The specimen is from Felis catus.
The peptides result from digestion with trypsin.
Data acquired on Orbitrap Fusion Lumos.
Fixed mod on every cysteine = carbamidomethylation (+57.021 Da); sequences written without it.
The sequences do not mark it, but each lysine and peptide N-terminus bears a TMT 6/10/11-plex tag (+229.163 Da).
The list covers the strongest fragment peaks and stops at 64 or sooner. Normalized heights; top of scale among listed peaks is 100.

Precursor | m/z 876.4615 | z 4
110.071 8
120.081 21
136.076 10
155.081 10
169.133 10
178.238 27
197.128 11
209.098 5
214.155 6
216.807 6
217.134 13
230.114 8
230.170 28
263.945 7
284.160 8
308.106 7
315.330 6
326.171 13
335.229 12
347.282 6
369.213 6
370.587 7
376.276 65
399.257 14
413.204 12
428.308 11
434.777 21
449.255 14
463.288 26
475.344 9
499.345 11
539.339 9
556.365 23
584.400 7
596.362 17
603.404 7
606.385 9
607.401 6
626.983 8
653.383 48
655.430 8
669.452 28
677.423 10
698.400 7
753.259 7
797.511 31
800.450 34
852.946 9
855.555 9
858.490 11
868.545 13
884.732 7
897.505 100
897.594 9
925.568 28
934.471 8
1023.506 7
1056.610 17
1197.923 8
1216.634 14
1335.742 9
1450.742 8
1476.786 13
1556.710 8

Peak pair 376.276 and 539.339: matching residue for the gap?
A difference of 163.063 is observed; it matches tyrosine (Y), residue mass 163.063.

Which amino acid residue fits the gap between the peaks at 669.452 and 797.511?
Gap 128.059: glutamine (Q), residue mass 128.059.

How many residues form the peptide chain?
Residues: 28.

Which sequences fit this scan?
VVAGLQAGMCFINNYNVSPVELPFGGYK 99%

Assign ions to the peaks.
y1	376.28
y2	539.34
y3	596.36
y4	653.38
y5	800.45
y6	897.51
y6^2+	449.26
y10	1335.74
b2	428.31
b3	499.35
b4	556.37
b5	669.45
b6	797.51
b7	868.55
b8	925.57
b9	1056.61
b10	1216.63
b12	1476.79
internal PV-CO	169.13
internal PV	197.13
internal VSP	284.16
internal CF	308.11
internal PVE	326.17
internal SPVE	413.20
F immonium	120.08
Y immonium	136.08
intact tag	230.17

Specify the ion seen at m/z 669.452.
m/z: 669.452 | Ion: b5 | Description: the first 5 residues (VVAGL), charge 1+

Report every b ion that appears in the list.
b2, b3, b4, b5, b6, b7, b8, b9, b10 and b12.